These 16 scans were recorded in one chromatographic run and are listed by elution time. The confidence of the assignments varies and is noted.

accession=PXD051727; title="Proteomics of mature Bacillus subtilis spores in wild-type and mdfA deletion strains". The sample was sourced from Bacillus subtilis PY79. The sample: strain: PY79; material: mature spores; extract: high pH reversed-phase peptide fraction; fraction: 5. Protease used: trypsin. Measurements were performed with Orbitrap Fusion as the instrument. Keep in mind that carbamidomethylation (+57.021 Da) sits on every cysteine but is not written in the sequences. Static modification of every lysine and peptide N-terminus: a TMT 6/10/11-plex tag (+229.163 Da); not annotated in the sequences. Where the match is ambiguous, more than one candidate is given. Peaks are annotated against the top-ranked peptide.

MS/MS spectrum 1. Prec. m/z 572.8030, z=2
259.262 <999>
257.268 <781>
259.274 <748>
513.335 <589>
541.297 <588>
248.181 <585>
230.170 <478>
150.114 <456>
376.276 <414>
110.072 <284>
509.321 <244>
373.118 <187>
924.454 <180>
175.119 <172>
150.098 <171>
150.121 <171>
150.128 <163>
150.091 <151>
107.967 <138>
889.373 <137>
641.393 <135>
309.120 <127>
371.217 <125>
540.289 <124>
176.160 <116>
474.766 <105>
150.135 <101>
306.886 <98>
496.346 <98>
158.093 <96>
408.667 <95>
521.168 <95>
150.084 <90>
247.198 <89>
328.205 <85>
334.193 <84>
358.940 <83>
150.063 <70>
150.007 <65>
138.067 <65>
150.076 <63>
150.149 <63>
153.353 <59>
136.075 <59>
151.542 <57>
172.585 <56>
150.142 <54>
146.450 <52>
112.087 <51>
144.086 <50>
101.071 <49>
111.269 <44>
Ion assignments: -
Peptide call: unidentified

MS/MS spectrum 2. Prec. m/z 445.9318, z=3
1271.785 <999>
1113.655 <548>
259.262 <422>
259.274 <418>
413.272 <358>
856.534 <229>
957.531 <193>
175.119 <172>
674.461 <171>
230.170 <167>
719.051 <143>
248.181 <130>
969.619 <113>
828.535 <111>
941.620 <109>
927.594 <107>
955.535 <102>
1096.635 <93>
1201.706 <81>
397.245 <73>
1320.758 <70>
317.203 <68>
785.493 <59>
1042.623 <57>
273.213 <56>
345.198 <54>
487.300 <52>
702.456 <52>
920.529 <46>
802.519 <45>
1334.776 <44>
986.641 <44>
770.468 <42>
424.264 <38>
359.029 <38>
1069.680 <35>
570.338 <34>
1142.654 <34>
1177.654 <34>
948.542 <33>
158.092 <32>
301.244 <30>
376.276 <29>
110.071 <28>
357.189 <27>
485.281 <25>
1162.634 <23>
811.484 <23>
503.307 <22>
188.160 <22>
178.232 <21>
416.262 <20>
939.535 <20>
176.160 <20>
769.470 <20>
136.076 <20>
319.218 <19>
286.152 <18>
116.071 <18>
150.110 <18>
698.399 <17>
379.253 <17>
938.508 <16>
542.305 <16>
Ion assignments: 175.119 is y1 +R; 416.262 is y3 +LQ; 487.300 is y4 +A; 345.198 is b1 +D; 702.456 is b2 +K; 920.529 is b4 +M[Oxidation]A; 158.092 is y1-17; 286.152 is y2-17; 570.338 is y5-64; 927.594 is y6-64; 785.493 is b3-64; 856.534 is b4-64; 969.619 is b5-64; 317.203 is a1; 674.461 is a2; 230.170 is tag ion
Peptide call: DKM[Oxidation]ALQR
Certainty: medium, 80%
Not ruled out: something else - very low, 20%

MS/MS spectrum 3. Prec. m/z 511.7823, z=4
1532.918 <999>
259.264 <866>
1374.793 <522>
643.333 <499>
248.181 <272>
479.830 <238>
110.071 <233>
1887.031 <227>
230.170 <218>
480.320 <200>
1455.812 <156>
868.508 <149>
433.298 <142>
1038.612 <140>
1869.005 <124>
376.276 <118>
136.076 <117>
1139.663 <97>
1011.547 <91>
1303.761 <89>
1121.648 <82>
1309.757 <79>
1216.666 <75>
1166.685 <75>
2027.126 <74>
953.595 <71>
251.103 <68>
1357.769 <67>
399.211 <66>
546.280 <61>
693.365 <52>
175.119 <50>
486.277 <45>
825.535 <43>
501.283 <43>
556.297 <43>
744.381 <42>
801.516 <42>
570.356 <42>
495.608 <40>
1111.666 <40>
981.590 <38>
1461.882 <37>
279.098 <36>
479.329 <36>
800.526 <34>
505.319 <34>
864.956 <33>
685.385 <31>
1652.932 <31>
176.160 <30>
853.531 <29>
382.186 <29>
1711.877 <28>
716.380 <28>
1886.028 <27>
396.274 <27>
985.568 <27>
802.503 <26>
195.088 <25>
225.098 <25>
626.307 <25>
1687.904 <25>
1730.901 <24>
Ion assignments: -
Peptide call: not identified

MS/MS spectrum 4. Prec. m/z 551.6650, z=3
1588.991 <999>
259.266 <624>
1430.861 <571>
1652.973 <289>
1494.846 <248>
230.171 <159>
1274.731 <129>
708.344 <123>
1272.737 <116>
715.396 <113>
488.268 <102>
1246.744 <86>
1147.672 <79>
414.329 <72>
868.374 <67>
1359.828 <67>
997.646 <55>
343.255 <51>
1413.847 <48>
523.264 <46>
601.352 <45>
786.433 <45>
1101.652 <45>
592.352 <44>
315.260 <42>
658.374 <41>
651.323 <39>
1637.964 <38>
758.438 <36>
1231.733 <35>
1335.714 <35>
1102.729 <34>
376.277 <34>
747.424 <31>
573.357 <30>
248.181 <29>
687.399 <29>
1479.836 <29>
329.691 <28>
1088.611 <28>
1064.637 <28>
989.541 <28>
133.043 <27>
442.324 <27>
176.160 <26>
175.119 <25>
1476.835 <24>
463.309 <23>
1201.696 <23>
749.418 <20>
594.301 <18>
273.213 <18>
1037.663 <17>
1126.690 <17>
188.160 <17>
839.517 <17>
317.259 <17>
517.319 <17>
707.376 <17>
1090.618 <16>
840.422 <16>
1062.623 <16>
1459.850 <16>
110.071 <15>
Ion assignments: 376.277 is y1 +K; 463.309 is y2 +S; 592.352 is y3 +E; 707.376 is y4 +D; 1064.637 is y5 +K; 343.255 is b1 +L; 442.324 is b2 +V; 1147.672 is y6-64; 1246.744 is y7-64; 997.646 is b5-64; 1126.690 is b6-64; 315.260 is a1; 414.329 is a2; 230.171 is tag ion
Peptide call: LVM[Oxidation]KDESK
Certainty: fairly high, 90%
Not ruled out: none

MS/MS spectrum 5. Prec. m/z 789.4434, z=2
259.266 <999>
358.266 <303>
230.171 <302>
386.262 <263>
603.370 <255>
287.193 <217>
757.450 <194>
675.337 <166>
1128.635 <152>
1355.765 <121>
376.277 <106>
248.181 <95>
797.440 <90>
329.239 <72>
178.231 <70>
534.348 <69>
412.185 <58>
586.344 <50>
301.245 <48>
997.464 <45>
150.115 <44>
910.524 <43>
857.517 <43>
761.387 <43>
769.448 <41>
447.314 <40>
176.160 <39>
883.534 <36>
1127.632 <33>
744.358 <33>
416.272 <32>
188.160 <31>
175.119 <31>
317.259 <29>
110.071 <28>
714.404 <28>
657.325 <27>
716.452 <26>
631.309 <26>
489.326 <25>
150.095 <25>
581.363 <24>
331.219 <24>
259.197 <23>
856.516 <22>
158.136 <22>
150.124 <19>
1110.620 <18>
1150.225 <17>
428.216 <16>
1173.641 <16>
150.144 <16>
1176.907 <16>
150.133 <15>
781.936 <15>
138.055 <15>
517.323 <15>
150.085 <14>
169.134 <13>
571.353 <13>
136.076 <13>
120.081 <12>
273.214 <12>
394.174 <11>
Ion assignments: -
Peptide call: unassigned

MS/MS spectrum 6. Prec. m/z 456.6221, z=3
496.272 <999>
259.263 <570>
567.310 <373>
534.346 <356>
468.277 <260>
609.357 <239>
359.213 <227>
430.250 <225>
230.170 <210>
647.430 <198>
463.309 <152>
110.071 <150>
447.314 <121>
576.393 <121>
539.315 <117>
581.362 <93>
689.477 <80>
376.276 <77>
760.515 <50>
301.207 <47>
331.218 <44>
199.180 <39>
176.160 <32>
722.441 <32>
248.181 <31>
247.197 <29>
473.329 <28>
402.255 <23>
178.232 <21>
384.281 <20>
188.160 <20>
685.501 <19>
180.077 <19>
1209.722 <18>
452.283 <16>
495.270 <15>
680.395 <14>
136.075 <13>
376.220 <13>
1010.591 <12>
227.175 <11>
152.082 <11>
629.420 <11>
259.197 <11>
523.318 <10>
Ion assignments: 376.276 is y1 +K; 359.213 is b1 +E; 430.250 is b2 +A; 567.310 is b3 +H; 680.395 is b4 +L; 376.220 is b5^2 +A; 331.218 is a1; 402.255 is a2; 539.315 is a3; 110.071 is immonium H; 230.170 is tag ion
Peptide call: EAHLALQK
Certainty: medium, 65%
Not ruled out: something else - very low, 35%

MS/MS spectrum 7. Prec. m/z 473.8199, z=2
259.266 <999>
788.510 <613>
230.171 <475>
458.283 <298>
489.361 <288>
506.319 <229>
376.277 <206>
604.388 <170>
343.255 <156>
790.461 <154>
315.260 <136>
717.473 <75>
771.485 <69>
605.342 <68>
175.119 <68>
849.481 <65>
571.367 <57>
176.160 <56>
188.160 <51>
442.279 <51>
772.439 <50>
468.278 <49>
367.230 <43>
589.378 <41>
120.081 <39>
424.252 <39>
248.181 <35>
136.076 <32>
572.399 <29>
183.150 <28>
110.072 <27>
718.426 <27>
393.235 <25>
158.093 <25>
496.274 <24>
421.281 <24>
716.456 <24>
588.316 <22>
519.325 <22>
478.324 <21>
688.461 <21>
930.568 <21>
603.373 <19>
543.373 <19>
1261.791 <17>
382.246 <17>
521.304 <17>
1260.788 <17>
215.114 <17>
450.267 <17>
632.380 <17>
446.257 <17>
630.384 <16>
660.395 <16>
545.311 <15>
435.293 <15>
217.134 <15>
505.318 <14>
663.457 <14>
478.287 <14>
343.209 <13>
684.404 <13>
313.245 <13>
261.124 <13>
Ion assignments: -
Peptide call: no confident match

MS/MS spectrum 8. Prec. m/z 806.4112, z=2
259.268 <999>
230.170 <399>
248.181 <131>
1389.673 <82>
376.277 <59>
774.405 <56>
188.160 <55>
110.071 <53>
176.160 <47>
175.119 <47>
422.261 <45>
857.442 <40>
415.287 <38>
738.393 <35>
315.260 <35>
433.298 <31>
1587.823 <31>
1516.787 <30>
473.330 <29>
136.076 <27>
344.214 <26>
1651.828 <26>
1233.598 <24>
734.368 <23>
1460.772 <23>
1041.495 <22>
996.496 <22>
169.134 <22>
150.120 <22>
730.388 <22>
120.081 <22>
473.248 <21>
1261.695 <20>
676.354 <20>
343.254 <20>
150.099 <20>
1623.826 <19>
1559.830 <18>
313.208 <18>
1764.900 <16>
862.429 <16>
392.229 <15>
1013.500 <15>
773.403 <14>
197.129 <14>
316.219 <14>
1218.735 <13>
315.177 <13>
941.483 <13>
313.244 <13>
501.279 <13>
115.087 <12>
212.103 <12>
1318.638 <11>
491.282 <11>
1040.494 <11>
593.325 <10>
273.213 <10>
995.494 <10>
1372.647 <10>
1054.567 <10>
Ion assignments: -
Peptide call: unidentified

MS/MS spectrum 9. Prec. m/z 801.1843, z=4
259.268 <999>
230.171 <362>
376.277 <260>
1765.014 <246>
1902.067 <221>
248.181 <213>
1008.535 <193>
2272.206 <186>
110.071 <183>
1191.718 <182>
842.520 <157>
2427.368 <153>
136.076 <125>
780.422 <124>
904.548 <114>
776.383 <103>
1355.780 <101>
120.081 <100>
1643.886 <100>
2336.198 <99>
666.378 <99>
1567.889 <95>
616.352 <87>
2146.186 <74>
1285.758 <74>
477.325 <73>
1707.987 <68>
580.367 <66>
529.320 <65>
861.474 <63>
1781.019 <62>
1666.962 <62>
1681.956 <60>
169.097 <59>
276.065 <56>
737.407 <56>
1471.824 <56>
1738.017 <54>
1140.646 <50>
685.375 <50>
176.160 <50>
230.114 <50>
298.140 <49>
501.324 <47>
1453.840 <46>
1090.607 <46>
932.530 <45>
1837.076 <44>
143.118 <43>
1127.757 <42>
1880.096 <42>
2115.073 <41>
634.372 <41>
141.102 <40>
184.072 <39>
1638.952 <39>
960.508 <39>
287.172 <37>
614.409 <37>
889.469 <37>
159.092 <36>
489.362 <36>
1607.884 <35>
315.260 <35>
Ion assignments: -
Peptide call: none found

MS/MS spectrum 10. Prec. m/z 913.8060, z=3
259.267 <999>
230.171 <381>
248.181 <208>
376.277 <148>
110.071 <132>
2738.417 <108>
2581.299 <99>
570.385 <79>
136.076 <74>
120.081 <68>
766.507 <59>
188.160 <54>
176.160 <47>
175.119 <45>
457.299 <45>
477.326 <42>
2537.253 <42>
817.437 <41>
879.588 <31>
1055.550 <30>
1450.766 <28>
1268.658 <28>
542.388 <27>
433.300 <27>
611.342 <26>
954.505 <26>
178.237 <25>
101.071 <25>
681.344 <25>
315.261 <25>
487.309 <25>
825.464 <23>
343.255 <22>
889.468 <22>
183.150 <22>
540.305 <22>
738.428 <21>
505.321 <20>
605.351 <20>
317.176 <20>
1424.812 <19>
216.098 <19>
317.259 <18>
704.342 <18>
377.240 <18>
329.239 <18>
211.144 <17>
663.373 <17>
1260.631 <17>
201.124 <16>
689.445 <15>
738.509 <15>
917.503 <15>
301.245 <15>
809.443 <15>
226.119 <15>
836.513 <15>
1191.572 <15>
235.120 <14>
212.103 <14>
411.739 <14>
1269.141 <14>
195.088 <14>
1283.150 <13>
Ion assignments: -
Peptide call: no confident match

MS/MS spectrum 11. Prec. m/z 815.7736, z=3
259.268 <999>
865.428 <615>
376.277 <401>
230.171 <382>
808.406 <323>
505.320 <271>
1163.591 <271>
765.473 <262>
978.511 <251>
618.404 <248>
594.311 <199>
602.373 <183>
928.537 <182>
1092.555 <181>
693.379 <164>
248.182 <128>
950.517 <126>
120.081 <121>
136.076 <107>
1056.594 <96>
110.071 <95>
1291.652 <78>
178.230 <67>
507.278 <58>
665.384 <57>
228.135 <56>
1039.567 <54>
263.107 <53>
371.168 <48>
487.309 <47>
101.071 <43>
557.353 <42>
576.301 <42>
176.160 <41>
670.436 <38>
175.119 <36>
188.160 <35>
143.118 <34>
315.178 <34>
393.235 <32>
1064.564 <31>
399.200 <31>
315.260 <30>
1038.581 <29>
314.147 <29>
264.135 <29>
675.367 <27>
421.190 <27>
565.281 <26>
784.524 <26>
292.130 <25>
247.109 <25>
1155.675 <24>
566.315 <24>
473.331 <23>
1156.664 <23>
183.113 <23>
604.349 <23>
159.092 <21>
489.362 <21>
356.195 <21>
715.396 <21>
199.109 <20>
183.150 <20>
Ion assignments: 376.277 is y1 +K; 505.320 is y2 +E; 618.404 is y3 +L; 765.473 is y4 +F; 928.537 is y5 +Y; 1056.594 is y6 +Q; 1155.675 is y7 +V; 393.235 is b1 +Y; 507.278 is b2 +N; 594.311 is b3 +S; 693.379 is b4 +V; 487.309 is y2-18; 1038.581 is y6-18; 1039.567 is y6-17; 576.301 is b3-18; 675.367 is b4-18; 566.315 is a3; 665.384 is a4; 314.147 is internal NAQ; 356.195 is internal QVQ; 399.200 is internal NGLN; 101.071 is immonium Q; 120.081 is immonium F; 136.076 is immonium Y; 230.171 is tag ion
Peptide call: YNSVNGLNAQVQYFLEK
Certainty: high, 99%
Not ruled out: none

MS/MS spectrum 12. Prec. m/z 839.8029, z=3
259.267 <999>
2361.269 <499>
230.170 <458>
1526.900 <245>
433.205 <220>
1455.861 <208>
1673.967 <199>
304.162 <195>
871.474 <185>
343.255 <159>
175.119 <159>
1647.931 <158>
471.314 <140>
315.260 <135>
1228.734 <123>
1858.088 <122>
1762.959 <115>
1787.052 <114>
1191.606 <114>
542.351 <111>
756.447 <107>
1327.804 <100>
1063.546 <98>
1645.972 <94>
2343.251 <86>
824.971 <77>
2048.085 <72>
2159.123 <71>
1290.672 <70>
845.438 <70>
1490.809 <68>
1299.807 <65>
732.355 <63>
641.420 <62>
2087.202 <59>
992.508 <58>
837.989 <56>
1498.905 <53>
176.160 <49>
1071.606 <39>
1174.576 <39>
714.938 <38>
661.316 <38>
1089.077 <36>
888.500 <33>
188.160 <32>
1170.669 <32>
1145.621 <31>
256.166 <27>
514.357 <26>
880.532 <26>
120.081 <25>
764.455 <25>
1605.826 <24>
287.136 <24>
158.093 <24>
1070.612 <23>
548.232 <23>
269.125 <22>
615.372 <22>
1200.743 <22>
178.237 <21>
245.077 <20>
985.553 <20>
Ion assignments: -
Peptide call: not identified
Several fragments fit a peptide of similar m/z: IQAVDDKVQAFLALDEER, 3+, precursor 840.14. Ions: 175.119 is y1; 304.162 is y2; 433.205 is y3; 471.314 is b2; 542.351 is b3; 548.232 is y4; 641.420 is b4; 661.316 is y5; 732.355 is y6; 756.447 is b5; 845.438 is y7; 871.474 is b6; 992.508 is y8; 1063.546 is y9; 1191.606 is y10; 1228.734 is b7; 1290.672 is y11; 1327.804 is b8; 1455.861 is b9; 1526.900 is b10; 1647.931 is y12; 1673.967 is b11; 1762.959 is y13; 1787.052 is b12; 1858.088 is b13; 2048.085 is y16

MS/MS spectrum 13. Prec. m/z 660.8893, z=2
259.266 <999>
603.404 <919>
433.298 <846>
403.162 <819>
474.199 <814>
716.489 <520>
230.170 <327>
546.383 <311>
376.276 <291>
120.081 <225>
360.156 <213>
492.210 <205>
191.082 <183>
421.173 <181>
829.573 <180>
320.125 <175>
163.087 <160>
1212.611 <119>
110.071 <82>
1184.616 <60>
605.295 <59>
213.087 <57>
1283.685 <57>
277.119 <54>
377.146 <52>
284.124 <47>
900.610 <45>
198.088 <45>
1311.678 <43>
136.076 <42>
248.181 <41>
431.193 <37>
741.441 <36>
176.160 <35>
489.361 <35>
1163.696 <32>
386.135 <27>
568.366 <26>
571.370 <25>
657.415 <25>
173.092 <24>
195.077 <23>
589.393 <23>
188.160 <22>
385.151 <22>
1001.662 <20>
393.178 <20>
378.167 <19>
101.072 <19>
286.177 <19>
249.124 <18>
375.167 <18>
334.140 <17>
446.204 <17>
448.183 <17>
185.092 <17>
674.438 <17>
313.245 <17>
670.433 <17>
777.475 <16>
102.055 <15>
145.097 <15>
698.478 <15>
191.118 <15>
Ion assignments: -
Peptide call: not identified

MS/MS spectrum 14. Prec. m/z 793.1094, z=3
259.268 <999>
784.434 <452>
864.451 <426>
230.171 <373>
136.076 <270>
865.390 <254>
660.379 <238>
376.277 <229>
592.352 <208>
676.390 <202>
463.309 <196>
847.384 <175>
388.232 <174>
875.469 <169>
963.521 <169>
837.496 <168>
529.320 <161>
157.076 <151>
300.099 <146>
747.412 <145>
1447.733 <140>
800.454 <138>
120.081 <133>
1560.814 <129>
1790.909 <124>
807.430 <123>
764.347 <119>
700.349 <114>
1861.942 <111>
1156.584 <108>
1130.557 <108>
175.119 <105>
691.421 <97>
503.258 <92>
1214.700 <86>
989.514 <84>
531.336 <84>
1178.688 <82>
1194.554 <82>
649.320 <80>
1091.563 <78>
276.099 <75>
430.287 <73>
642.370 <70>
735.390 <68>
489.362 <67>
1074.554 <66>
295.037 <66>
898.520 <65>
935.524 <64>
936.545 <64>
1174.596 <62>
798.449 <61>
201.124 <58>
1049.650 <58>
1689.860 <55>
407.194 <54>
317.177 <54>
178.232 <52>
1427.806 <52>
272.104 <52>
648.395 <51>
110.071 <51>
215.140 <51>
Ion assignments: -
Peptide call: no confident match

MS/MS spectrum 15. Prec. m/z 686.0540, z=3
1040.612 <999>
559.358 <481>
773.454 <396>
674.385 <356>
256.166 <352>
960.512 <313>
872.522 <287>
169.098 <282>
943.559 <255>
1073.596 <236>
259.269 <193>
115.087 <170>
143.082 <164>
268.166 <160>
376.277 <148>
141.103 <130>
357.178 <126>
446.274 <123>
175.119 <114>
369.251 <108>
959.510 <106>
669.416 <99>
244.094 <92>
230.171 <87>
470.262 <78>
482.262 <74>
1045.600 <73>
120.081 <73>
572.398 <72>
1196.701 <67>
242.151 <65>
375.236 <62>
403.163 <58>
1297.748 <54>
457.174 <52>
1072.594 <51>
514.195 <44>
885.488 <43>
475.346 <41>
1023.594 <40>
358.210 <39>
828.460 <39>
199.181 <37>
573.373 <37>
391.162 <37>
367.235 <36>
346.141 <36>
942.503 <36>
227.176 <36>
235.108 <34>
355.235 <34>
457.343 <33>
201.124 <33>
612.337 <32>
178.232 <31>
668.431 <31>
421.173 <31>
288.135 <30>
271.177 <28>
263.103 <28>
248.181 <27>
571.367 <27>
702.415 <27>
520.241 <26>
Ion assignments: -
Peptide call: none found

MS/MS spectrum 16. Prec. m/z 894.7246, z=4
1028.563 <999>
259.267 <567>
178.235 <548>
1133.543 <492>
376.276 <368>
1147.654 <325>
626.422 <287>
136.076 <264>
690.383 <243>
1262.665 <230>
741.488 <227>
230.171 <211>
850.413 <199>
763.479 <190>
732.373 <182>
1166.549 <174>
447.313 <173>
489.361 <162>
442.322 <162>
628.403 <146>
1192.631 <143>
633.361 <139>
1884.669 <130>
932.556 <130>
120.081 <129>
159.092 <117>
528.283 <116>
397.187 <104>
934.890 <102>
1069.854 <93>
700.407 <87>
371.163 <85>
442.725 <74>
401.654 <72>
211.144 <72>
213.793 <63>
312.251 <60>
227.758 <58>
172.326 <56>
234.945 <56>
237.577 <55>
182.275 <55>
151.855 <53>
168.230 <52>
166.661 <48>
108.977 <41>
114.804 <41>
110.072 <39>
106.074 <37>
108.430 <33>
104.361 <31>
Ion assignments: -
Peptide call: not identified